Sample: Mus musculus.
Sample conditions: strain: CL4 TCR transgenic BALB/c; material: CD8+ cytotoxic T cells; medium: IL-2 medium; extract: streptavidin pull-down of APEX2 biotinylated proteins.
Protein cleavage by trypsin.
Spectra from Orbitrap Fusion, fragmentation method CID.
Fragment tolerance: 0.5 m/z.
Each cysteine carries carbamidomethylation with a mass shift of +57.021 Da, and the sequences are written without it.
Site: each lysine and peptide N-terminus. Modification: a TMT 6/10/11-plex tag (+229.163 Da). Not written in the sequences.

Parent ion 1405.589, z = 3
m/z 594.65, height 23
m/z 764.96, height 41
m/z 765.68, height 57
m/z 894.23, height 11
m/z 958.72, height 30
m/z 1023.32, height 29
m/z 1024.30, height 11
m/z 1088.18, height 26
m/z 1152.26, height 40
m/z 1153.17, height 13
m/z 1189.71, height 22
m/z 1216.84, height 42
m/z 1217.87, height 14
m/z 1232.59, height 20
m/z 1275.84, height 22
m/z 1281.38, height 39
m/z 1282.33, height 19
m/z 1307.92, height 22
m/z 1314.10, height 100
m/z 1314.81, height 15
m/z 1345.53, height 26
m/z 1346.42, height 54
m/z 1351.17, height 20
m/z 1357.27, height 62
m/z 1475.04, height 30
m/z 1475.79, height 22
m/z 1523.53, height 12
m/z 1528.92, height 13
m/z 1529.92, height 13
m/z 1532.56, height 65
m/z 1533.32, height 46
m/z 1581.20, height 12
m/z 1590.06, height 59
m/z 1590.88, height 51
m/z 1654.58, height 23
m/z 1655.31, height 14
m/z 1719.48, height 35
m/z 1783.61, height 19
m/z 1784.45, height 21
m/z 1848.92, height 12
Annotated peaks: b4^2+ at 594.65; b7^2+ at 764.96; b9^2+ at 894.23; b10^2+ at 958.72; b11^2+ at 1023.32; y9 or b13^2+ at 1152.26; b14^2+ at 1216.84; b24^3+ at 1232.59; b15^2+ at 1281.38; b16^2+ at 1345.53; b18^2+ at 1475.04; b7 at 1528.92; b7 isotope at 1529.92; b19^2+ at 1532.56; b20-17^2+ or b20-18^2+ at 1581.20; b20^2+ at 1590.06; y13 at 1654.58; y14 at 1783.61; y14 isotope at 1784.45
Leading candidate: KKNEPEDEEEEEEEEEEEDDEEEEEDEE - 90%
Modified residues: only the fixed ones; Formula: C161[13C]12H259N34[15N]3O84; Monoisotopic mass: 4213.7446 Da; Explained intensity: 46%; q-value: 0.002; Taxon: Mus musculus; Residues whose order the peaks leave open: K1-E4, P5-D7, E25-E28